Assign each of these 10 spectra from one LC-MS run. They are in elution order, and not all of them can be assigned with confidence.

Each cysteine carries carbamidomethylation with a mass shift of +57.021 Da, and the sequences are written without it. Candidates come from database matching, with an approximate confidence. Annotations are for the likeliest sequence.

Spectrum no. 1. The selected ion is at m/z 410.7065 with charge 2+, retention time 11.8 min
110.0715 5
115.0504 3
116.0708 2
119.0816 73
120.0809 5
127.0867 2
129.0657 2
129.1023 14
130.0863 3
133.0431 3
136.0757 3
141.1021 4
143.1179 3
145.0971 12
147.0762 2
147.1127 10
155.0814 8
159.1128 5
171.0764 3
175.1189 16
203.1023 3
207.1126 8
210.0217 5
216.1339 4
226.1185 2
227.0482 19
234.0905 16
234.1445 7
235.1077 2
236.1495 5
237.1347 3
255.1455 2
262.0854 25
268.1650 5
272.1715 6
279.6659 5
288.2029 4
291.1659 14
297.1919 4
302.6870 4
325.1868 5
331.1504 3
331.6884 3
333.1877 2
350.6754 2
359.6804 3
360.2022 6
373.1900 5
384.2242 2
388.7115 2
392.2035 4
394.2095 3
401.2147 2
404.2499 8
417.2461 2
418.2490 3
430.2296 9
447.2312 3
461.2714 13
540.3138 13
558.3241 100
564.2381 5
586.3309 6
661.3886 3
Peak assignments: y1 +K 147.1127, y2 +S 234.1445, y3 +G 291.1659, y4 +L 404.2499, y5 +G 461.2714, y6 +P 558.3241, y6²⁺ 279.6659, y7²⁺ +C 359.6804, b2 +TC 262.0854, y1-H2O 129.1023, y1-NH3 130.0863, y2-H2O 216.1339, y6-H2O 540.3138, y7-H2O²⁺ 350.6754, a2 234.0905, internal PG-CO 127.0867, internal PG 155.0814, internal PGL 268.1650, internal PGLG 325.1868, Imm-C(cam) 133.0431
Top hit: TCPGLGSK isolated at M+1
ID confidence: high
From protein: Beta-1,6-N-acetylglucosaminyltransferase, contains WSC domain (A0A0F7SHT6) | Measured neutral mass: 819.398 Da (M+1 peak)

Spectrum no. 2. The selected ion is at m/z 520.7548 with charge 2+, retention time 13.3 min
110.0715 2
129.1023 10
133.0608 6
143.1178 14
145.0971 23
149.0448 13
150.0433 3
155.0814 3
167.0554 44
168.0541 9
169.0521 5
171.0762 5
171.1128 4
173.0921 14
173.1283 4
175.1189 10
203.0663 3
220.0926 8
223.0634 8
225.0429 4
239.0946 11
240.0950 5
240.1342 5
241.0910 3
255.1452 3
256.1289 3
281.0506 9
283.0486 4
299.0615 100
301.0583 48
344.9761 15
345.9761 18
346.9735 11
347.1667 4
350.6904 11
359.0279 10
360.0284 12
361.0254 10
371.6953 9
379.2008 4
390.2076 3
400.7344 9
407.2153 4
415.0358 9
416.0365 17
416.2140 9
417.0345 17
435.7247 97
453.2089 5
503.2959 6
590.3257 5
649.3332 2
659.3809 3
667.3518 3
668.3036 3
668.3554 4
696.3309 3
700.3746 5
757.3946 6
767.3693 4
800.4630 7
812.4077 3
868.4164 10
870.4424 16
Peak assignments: y1 +N 133.0608, y2 +S 220.0926, y4 +PV 416.2140, y6 +DH 668.3036, y7 +V 767.3693, y8 +T 868.4164, b2 +TA 173.0921, y2-NH3 203.0663, b2-H2O 155.0814, b3-H2O 256.1289, a2 145.0971, Imm-H 110.0715
Top hit: TATVDHPVSN
ID confidence: fairly high
From protein: Glutamine synthetase (A0A0F7SVI4) | Measured neutral mass: 1039.495 Da

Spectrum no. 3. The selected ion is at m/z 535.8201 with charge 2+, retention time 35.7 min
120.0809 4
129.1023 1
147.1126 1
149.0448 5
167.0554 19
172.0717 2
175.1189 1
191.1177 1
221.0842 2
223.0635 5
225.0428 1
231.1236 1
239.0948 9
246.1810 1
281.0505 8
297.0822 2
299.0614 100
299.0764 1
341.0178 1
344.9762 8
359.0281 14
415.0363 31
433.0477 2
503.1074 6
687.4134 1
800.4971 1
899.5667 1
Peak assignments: y1 +K 147.1126, y6 687.4134, y7 +L 800.4971, y8 +V 899.5667, b1 +[Carbamyl]-Q 172.0717, y1-H2O 129.1023
Top hit: [Carbamyl]-QVLIRPSSK
ID confidence: low
Measured neutral mass: 1069.626 Da

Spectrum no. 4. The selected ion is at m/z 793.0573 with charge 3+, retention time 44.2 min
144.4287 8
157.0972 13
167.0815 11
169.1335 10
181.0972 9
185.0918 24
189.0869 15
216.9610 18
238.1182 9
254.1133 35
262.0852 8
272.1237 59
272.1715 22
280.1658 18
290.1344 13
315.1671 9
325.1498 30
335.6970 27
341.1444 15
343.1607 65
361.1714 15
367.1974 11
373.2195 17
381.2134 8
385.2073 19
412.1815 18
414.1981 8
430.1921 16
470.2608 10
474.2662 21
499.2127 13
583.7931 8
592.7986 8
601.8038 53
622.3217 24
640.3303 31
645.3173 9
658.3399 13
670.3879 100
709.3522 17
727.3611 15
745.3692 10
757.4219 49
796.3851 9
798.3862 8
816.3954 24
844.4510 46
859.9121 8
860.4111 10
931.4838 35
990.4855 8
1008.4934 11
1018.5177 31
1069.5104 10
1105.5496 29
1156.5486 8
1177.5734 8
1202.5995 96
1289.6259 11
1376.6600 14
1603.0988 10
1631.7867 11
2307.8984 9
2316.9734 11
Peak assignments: y2 +PR 272.1715, y3 +T 373.2195, y4 +T 474.2662, y6 +PV 670.3879, y6²⁺ 335.6970, y7 +S 757.4219, y8 +S 844.4510, y9 +S 931.4838, y10 +S 1018.5177, y11 +S 1105.5496, y12 +P 1202.5995, y12²⁺ 601.8038, y13 +S 1289.6259, y13²⁺ 645.3173, y14 +S 1376.6600, y17 +PSA 1631.7867, y17²⁺ 816.3954, y18²⁺ +S 859.9121, y21²⁺ +PTV 1008.4934, b2 +TS 189.0869, b3 +T 290.1344, b4 +A 361.1714, b7 +PTV 658.3399, b8 +S 745.3692, y12-H2O²⁺ 592.7986, b3-H2O 272.1237, b4-H2O 343.1607, b7-H2O 640.3303, b8-H2O 727.3611, b12-H2O 1069.5104, b13-H2O 1156.5486, internal SP-CO 157.0972, internal SP-H2O 167.0815, internal SP 185.0918, internal PTVS 385.2073, internal PSASS 430.1921, y18²⁺ iso1 860.4111
Top hit: TSTAPTVSPSASSPSSSSSPVTTPR isolated at M+1
ID confidence: high
From protein: Uncharacterized protein (A0A0F7SSG2) | Measured neutral mass: 2376.150 Da (M+1 peak)

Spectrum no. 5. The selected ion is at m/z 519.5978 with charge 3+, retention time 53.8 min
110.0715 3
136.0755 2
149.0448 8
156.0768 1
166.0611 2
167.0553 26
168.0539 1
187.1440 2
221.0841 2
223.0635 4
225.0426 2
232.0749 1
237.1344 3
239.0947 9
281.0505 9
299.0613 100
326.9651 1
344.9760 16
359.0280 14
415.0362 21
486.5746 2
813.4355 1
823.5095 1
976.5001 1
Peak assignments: y1 +H 156.0768, y7 813.4355, y8 +Y 976.5001, y12³⁺ 486.5746, b2 +VH 237.1344, Imm-H 110.0715, Imm-Y 136.0755
Top hit: VHACLYFVRPTGH
ID confidence: fairly high
From protein: Probable cdc12-septin (A0A0F7SNR8) | Measured neutral mass: 1555.772 Da

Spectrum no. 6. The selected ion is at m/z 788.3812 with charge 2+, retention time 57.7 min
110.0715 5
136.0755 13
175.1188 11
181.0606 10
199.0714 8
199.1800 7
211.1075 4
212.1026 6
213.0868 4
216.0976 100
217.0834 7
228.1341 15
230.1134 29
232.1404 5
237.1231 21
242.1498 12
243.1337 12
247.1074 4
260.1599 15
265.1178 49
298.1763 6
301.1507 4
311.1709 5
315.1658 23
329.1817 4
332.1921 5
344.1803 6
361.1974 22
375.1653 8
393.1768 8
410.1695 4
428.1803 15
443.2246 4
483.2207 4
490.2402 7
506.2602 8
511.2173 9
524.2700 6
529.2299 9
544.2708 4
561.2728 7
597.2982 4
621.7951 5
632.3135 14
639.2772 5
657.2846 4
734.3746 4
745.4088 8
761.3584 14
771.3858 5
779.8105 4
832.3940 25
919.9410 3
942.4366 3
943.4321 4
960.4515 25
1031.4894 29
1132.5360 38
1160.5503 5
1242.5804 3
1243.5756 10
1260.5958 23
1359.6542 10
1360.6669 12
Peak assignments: y1 +R 175.1188, y2 +W 361.1974, y3 +E 490.2402, y4 +A 561.2728, y5 +A 632.3135, y6 +E 761.3584, y7 +A 832.3940, y8 +Q 960.4515, y9 +A 1031.4894, y10 +T 1132.5360, y11 +Q 1260.5958, y12 +V 1359.6542, b2 +SQ 216.0976, b3 +V 315.1658, b4 +Q 443.2246, b5 +T 544.2708, y8-H2O 942.4366, y11-H2O 1242.5804, y11-NH3 1243.5756, y11-H2O²⁺ 621.7951, b2-NH3 199.0714, b6-H2O 597.2982, internal QT-H2O 212.1026, internal QV 228.1341, internal QT 230.1134, internal QTA 301.1507, internal VQT-H2O 311.1709, internal VQT 329.1817, y8-H2O iso1 943.4321, y12 iso1 1360.6669
Top hit: SQVQTAQAEAAEWR isolated at M+1
ID confidence: high
From protein: Proteasome subunit alpha type (A0A0F7SXI5) | Measured neutral mass: 1574.748 Da (M+1 peak)

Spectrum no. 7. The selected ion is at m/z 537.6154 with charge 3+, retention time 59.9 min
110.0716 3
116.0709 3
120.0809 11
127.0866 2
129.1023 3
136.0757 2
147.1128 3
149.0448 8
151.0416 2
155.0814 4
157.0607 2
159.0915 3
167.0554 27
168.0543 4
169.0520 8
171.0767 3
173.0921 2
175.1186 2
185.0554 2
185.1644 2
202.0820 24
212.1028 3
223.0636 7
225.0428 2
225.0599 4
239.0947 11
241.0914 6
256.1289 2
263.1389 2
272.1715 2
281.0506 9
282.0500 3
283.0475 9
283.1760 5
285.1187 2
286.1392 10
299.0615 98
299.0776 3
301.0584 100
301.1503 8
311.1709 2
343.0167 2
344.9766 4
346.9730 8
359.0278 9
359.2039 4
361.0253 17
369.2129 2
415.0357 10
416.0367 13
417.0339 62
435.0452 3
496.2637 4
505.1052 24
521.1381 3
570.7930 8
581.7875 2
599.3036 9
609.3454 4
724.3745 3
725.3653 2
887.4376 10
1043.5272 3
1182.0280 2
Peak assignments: y1 +R 175.1186, y2 +P 272.1715, y3 +S 359.2039, y4 +H 496.2637, y5 +I 609.3454, y6 +D 724.3745, y7 +Y 887.4376, y9 +GV 1043.5272, y10²⁺ +P 570.7930, y11²⁺ +G 599.3036, b2 +SN 202.0820, b3 +V 301.1503, b2-NH3 185.0554, Imm-H 110.0716, Imm-Y 136.0757
Top hit: SNVIGPGVYDIHSPR
ID confidence: fairly high
From protein: 5-methyltetrahydropteroyltriglutamate--homocysteine S-methyltransferase (A0A0F7SQW7) | Measured neutral mass: 1609.824 Da

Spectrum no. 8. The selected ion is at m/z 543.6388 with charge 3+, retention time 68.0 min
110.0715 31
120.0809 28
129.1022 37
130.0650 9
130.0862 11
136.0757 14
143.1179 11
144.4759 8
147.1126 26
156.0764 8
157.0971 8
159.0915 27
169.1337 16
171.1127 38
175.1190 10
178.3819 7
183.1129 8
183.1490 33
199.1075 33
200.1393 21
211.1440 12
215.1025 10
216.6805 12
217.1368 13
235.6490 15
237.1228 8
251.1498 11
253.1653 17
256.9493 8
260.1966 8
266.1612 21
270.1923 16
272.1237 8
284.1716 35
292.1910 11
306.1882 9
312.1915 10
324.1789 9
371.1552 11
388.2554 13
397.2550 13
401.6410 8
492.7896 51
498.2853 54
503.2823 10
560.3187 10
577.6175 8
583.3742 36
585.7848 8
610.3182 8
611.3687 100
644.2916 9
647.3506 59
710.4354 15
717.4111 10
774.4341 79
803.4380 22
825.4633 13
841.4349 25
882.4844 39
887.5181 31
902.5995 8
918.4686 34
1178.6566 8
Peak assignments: y1 +K 147.1126, y2 +H 284.1716, y3 +L 397.2550, y4 +Y 560.3187, y5 +S 647.3506, y5²⁺ 324.1789, y7 +GV 803.4380, y8 +D 918.4686, b2 +LR 270.1923, b4 +PM 498.2853, b5 +I 611.3687, b5²⁺ 306.1882, b6 +V 710.4354, b7 +D 825.4633, b8 +G 882.4844, y1-H2O 129.1022, y1-NH3 130.0862, y2-H2O 266.1612, b2-NH3 253.1653, b3-H2O²⁺ 175.1190, a5 583.3742, internal GV 157.0971, internal VD 215.1025, internal LH 251.1498, internal VDG 272.1237, Imm-H 110.0715, Imm-Y 136.0757
Top hit: LRPMIVDGVSYLHK isolated at M+1
ID confidence: high
From protein: Adenylosuccinate synthetase (A0A0F7SNP7) | Measured neutral mass: 1627.895 Da (M+1 peak)

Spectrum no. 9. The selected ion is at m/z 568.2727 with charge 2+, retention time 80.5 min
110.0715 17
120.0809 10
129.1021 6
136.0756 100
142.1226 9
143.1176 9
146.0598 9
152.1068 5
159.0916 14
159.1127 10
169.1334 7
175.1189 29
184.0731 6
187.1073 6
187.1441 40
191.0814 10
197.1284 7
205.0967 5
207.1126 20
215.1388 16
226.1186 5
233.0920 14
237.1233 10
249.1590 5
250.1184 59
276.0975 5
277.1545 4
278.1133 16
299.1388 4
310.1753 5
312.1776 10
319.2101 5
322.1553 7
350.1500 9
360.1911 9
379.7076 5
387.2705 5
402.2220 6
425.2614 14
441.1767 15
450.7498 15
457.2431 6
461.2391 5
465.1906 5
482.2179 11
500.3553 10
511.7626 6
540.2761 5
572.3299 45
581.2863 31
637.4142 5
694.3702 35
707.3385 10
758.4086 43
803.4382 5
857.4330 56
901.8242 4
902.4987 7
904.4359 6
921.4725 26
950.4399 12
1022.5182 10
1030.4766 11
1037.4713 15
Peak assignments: y1 +R 175.1189, y3 +CF 482.2179, y4 +V 581.2863, y5 +L 694.3702, y6 +Y 857.4330, b2 +NY 278.1133, b3 +Y 441.1767, y3-NH3 465.1906, a2 250.1184, Imm-F 120.0809, Imm-Y 136.0756
Top hit: NYYLVCFR isolated at M+1
ID confidence: high
Measured neutral mass: 1134.531 Da (M+1 peak)

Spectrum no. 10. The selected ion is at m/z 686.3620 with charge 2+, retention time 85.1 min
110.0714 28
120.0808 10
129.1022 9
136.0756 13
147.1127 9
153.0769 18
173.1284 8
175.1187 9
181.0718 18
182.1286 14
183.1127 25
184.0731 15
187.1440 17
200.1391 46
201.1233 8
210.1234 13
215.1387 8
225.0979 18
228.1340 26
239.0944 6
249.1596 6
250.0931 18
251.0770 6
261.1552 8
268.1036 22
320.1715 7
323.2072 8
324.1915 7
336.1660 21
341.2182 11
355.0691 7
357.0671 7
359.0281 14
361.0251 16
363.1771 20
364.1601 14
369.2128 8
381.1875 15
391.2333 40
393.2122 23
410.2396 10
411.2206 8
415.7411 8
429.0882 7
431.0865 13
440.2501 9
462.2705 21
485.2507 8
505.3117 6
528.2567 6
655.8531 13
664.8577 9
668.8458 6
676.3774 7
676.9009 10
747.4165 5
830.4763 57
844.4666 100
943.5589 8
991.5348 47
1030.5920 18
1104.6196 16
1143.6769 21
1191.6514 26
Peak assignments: y1 +R 175.1187, y6 676.3774, y7 +A 747.4165, y8 +P 844.4666, y9 +F 991.5348, y10 +I 1104.6196, y11 +S 1191.6514, b1 +[Carbamyl]-H 181.0718, b2 +S 268.1036, b3 +I 381.1875, b4 +F 528.2567, b2-H2O 250.0931, b3-H2O 363.1771, a1 153.0769, Imm-H 110.0714, Imm-F 120.0808
Top hit: [Carbamyl]-HSIFPAGPSFIR
ID confidence: fairly high
From protein: Zuotin and related molecular chaperones (DnaJ superfamily), contains DNA-binding domains (A0A0F7SL72) | Measured neutral mass: 1370.709 Da

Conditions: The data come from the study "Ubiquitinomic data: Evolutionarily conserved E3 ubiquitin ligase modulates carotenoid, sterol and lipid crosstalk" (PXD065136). Material from Phaffia rhodozyma was analysed. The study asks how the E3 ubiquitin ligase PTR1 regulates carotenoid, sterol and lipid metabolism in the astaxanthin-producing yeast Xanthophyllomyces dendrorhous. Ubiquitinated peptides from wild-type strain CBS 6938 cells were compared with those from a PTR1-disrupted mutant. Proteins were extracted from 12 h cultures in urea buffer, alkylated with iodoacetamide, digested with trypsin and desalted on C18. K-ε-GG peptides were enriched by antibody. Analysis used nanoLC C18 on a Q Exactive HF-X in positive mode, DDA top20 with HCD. Sample details: strain: CBS 6938; material: cells; time: 12 h culture; extract: K-ε-GG ubiquitin remnant peptide enrichment. Digestion: trypsin. Acquisition details: instrument Q Exactive HF-X, fragmentation HCD.